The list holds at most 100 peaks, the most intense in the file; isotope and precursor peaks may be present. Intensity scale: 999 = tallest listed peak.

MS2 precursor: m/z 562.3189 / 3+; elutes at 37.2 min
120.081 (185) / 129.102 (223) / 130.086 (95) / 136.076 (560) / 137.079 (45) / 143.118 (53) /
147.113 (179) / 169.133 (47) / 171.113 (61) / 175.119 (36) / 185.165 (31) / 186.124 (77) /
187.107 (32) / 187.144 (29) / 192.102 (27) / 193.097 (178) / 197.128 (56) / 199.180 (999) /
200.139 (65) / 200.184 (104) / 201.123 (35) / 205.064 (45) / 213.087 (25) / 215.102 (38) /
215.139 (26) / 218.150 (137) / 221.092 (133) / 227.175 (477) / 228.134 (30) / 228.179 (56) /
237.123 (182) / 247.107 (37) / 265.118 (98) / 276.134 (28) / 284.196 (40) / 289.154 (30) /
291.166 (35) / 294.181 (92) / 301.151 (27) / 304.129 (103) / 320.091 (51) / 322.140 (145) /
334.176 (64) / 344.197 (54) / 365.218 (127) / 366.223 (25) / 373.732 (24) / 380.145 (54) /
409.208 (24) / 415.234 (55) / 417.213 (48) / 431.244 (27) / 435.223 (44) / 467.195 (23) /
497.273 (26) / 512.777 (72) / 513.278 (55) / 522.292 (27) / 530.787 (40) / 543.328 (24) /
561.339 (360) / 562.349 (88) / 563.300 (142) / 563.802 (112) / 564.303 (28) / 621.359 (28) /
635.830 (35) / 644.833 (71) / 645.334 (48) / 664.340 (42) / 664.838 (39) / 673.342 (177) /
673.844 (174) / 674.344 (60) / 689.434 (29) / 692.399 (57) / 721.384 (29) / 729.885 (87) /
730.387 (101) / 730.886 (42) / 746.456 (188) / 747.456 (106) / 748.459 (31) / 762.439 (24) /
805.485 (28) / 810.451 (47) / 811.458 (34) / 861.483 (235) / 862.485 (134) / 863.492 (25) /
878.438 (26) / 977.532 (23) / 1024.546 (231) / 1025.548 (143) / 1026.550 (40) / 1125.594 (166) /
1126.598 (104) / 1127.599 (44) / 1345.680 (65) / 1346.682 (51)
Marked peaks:
| m/z | ion |
|---|---|
| 199.180 | a2 |
| 136.076 | imm. Y |
| 227.175 | b2 |
| 861.483 | y8 |
| 1024.546 | y9 |
| 129.102 | y1-H2O |
| 746.456 | y7 |
| 120.081 | imm. F |
| 237.123 | int(YT-CO) |
| 147.113 | y1 |
| 193.097 | int(GY-CO) |
| 673.342 | y12 2+ |
| 673.844 | y12 2+ M+1 |
| 1125.594 | y10 |
| 322.140 | int(GYT) |
| 1025.548 | y9 M+1 |
| 218.150 | y2 |
| 862.485 | y8 M+1 |
| 221.092 | int(GY) |
| 365.218 | y3 |
| 747.456 | y7 M+1 |
| 200.184 | a2 M+1 |
| 1126.598 | y10 M+1 |
| 304.129 | int(GYT-H2O) |
| 730.387 | y13 2+ M+1 |
| 265.118 | int(YT) |
| 130.086 | y1-NH3 |
| 729.885 | y13 2+ |
| 186.124 | int(GK) |
| 512.777 | y9 2+ |
| 644.833 | y11 2+ |
| 200.139 | y2-H2O |
| 1345.680 | y12 |
| 334.176 | int(IGY) |
| 171.113 | int(IG) |
| 674.344 | y12 2+ M+2 |
| 197.128 | int(PV) |
| 228.179 | b2 M+1 |
| 415.234 | int(PVFA) |
| 513.278 | y9 2+ M+1 |
| 344.197 | int(PVF) |
| 380.145 | int(TYD) |
| 143.118 | int(IG-CO) |
| 1346.682 | y12 M+1 |
| 645.334 | y11 2+ M+1 |
| 169.133 | int(PV-CO) |
| 137.079 | imm. Y M+1 |
| 1127.599 | y10 M+2 |
| 435.223 | int(IGYT) |
| 664.340 | y12-H2O 2+ |
| 730.886 | y13 2+ M+2 |
| 1026.550 | y9 M+2 |
| 284.196 | int(LIG) |
| 664.838 | y12-H2O 2+ M+1 |
| 247.107 | int(YT-H2O) |
| 635.830 | y11-H2O 2+ |
| 201.123 | y2-NH3 |
| 748.459 | y7 M+2 |
| 689.434 | y6 |
| 301.151 | int(DGK) |
| 431.244 | y8 2+ |
| 863.492 | y8 M+2 |
| 366.223 | y3 M+1 |
| 373.732 | y7 2+ |
Peptide: ILIGYTYDGKPVFAK
Probability correct: 0.99
Other possibilities: none close
Chemical formula: C82H125N17O21
Monoisotopic mass: 1683.9236 Da
Cleavages seen: 11 of 14
Source protein: Formate--tetrahydrofolate ligase (fhs, A3DI22)
Neutral mass: 1683.935 Da
Residues the ladder does not order: K10-V12

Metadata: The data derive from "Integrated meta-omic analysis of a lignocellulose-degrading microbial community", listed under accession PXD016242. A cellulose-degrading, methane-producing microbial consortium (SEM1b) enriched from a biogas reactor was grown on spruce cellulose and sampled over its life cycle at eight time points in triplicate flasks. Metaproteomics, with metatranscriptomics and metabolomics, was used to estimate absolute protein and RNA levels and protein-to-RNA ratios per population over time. Sample conditions: organism: SEM1b microbial consortium (Ruminiclostridium thermocellum, Coprothermobacter proteolyticus, Methanothermobacter thermautotrophicus and others); material: cells from culture; medium: spruce cellulose medium; time: 23 h. Digestion: trypsin. Note that the data were acquired on Q Exactive with HCD fragmentation.